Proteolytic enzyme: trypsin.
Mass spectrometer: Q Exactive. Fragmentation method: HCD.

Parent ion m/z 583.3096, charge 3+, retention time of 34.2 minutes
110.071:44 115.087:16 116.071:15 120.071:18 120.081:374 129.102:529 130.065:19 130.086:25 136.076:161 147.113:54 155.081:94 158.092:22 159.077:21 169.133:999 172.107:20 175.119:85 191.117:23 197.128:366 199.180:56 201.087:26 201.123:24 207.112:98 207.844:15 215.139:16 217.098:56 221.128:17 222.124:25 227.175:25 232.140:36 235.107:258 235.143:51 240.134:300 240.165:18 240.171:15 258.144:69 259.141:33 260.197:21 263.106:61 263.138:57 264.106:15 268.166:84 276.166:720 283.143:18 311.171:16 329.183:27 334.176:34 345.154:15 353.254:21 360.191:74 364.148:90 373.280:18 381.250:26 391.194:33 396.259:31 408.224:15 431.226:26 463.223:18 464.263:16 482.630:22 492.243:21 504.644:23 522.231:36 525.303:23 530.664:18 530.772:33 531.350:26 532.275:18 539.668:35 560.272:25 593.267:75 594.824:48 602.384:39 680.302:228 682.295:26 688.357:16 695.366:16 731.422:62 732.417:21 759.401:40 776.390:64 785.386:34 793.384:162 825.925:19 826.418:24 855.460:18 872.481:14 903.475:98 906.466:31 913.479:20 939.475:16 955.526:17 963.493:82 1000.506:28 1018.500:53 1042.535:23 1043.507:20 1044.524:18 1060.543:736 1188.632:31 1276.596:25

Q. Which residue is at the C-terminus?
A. Arginine, R.

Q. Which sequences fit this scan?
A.
1. PVYAEKPGIISAMDTR [very high]

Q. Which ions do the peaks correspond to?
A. 169.133 (a2), 1060.543 (y10), 276.166 (y2), 197.128 (b2), 240.134 (internal EK-H2O), 235.107 (internal YA), 680.302 (y6), 793.384 (y7), 136.076 (Y immonium), 207.112 (internal YA-CO), 155.081 (internal PG), 364.148 (internal YAE), 175.119 (y1), 268.166 (internal PGI), 963.493 (y9), 593.267 (y5), 360.191 (b3), 258.144 (internal EK), 776.390 (y14++), 263.138 (internal VY), 199.180 (internal II-CO), 235.143 (internal VY-CO), 594.824 (y11++), 522.231 (y4), 334.176 (internal VYA), 530.772 (y10++), 391.194 (y3), 259.141 (y2-NH3), 906.466 (y8), 396.259 (internal KPGI), 1188.632 (y11), 329.183 (internal AEK), 431.226 (b4), 381.250 (internal PGII), 201.087 (internal AE), 227.175 (internal II), 560.272 (b5), 201.123 (internal IS), 1042.535 (y10-H2O), 158.092 (y1-NH3), 159.077 (internal SA), 492.243 (internal YAEK), 1043.507 (y10-NH3), 825.925 (y15++), 532.275 (a5), 955.526 (b9), 311.171 (internal AEK-H2O), 688.357 (b6)

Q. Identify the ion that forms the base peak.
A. m/z 169.133 is assigned as a2, that is, the first 2 residues (PV), charge 1+, minus CO.